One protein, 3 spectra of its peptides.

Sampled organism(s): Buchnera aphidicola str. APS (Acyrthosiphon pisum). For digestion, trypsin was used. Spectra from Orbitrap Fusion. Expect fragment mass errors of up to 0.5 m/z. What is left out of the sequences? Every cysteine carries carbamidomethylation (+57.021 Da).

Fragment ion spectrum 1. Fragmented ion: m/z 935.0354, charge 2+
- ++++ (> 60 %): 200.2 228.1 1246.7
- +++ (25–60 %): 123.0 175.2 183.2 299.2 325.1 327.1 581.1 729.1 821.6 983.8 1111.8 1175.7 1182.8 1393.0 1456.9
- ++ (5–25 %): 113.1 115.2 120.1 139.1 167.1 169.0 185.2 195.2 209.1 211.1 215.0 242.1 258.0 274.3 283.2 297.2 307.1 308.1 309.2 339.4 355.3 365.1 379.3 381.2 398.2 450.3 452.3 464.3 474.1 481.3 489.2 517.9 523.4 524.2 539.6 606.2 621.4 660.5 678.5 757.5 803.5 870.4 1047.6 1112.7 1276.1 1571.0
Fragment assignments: y(1) 175.2 | y(2) 274.3 | y(5) 621.4 | y(7) 821.6 | y(9) 1047.6 | y(10) 1175.7 | y(11) 1246.7 | y(13) 1456.9 | y(13)++ 729.1 | y(14) 1571.0 | b(2) 228.1 | b(3) 299.2 | y(7)-H2O 803.5 | b(2)-NH3 211.1 | a(2) 200.2
Leading candidate: NIANPIAQILSLSM[Oxidation]LVR
Confidence: 99%
Lower-ranked matches: n/a

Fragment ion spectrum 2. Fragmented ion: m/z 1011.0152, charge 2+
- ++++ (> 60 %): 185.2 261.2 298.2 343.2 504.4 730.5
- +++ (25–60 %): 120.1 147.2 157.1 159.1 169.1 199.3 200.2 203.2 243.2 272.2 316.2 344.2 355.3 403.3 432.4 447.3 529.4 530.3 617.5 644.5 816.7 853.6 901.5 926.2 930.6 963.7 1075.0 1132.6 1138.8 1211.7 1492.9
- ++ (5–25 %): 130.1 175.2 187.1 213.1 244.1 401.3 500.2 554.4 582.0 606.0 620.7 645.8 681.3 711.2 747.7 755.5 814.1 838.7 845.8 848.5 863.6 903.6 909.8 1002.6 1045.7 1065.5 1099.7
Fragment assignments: y(1) 147.2 | y(3) 261.2 | y(5) 447.3 | y(6) 504.4 | y(7) 617.5 | y(8) 730.5 | y(10) 930.6 | y(11) 1045.7 | y(12) 1132.6 | y(17)++ 853.6 | b(2) 203.2 | b(3) 316.2 | y(1)-NH3 130.1 | y(2)-NH3 187.1 | y(3)-H2O 243.2 | y(4)-NH3 343.2 | b(2)-H2O 185.2 | b(3)-H2O 298.2 | a(2) 175.2 | a(4) 401.3
Leading candidate: TTLLGCENSDSILLGSVGGK
Confidence: 99%
Lower-ranked matches: n/a

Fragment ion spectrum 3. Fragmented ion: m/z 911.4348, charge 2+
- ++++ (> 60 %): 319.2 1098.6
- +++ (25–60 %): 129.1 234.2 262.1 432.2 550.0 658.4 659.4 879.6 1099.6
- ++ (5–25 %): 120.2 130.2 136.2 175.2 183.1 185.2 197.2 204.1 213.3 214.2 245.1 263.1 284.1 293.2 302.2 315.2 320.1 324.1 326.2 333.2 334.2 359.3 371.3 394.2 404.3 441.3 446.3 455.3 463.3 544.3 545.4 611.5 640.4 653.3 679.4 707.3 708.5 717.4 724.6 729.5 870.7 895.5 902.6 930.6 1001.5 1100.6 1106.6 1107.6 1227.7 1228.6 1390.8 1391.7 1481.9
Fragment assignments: y(2) 204.1 | y(3) 333.2 | y(4) 446.3 | y(6) 658.4 | y(7) 729.5 | y(10) 930.6 | y(11) 1001.5 | y(12) 1098.6 | y(12)++ 550.0 | y(13) 1227.7 | y(14) 1390.8 | b(2) 262.1 | b(3) 319.2 | b(4) 432.2 | y(1)-H2O 129.1 | y(3)-H2O 315.2 | y(5)-NH3 544.3 | y(6)-H2O 640.4 | b(2)-NH3 245.1 | b(3)-NH3 302.2 | b(6)-NH3 707.3 | a(2) 234.2 | a(4) 404.3 | precursor-H2O++ 902.6 | imm F 120.2 | imm Y 136.2 | y(12) isotope 1099.6 | y(13) isotope 1228.6 | y(14) isotope 1391.7
Leading candidate: NFGLYEPAGGSAPDIEGK
Confidence: 99%
Lower-ranked matches: n/a

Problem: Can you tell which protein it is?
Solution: 3-isopropylmalate dehydrogenase (leuB, P56933).

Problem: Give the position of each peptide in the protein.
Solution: TTLLGCENSDSILLGSVGGK (60-79), NFGLYEPAGGSAPDIEGK (276-293), NIANPIAQILSLSMLVR (294-310).

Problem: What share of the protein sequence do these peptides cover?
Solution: In residues: 55 of 363, or 15%.